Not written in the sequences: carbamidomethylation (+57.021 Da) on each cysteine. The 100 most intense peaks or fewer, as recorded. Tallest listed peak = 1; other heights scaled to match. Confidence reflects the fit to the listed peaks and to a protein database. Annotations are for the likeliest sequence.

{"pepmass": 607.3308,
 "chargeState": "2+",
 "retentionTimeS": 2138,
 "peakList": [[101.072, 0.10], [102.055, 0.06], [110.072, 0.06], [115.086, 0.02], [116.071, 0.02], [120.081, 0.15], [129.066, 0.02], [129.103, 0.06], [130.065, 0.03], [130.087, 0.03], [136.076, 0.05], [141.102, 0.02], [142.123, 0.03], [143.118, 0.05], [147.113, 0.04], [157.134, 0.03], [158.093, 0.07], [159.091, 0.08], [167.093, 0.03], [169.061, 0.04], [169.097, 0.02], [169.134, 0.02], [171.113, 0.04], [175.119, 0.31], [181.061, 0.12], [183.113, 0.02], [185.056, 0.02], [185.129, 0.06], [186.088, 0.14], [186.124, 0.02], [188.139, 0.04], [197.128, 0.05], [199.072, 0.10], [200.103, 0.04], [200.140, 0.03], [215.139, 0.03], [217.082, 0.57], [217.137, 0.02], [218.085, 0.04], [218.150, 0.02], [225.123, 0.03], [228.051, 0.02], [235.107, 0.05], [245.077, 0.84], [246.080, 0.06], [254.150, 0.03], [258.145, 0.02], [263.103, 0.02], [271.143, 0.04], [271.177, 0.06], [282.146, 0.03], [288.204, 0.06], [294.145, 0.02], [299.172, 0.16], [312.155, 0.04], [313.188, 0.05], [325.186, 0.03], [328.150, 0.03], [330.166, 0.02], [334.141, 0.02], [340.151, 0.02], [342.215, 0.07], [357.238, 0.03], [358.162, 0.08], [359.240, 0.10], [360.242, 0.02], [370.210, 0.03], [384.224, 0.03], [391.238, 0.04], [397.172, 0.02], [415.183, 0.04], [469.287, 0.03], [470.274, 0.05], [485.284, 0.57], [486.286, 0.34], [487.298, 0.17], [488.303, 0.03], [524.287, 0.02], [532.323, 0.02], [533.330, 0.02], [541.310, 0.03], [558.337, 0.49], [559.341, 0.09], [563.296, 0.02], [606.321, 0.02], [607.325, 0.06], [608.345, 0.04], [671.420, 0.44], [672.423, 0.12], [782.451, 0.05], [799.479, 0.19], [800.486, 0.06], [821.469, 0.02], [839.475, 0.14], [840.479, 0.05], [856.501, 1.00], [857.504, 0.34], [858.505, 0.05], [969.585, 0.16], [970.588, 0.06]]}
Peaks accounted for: {"175.119": "y1 +R", "288.204": "y2 +L", "359.240": "y3 +A", "487.298": "y4 +Q", "558.337": "y5 +A", "671.420": "y6 +L", "799.479": "y7 +Q", "856.501": "y8 +G", "969.585": "y9 +I", "245.077": "b2 +DE", "358.162": "b3 +I", "415.183": "b4 +G", "158.093": "y1-NH3", "271.177": "y2-NH3", "342.215": "y3-NH3", "469.287": "y4-H2O", "470.274": "y4-NH3", "541.310": "y5-NH3", "782.451": "y7-NH3", "839.475": "y8-NH3", "340.151": "b3-H2O", "397.172": "b4-H2O", "217.082": "a2", "330.166": "a3", "143.118": "internal-IG-CO", "157.134": "internal-LA-CO", "171.113": "internal-IG", "185.129": "internal-LA", "186.088": "internal-GQ", "200.103": "internal-AQ", "299.172": "internal-IGQ", "313.188": "internal-QLA", "370.210": "internal-GQLA", "384.224": "internal-LAQA", "101.072": "immonium Q", "102.055": "immonium E", "218.085": "a2 isotope", "246.080": "b2 isotope", "360.242": "y3 isotope", "488.303": "y4 isotope", "559.341": "y5 isotope", "672.423": "y6 isotope", "800.486": "y7 isotope", "840.479": "y8-NH3 isotope", "857.504": "y8 isotope", "858.505": "y8 2nd isotope", "970.588": "y9 isotope"}
Assignment: DEIGQLAQALR
ID confidence: confident, 99%
Formula: C51H88N16O18 | Error: +0.7 ppm | Intensity explained: 71% | Bonds covered: 9 of 10 | Precursor neutral mass: 1212.647 Da

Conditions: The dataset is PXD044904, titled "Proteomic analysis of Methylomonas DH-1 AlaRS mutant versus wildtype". Material from Methylomonas sp. was analysed. Recorded for this sample: strain: DH-1; material: cells; medium: nitrate mineral salts medium with 20% methane. The proteins were cleaved with trypsin. Acquired on Q Exactive Plus with HCD.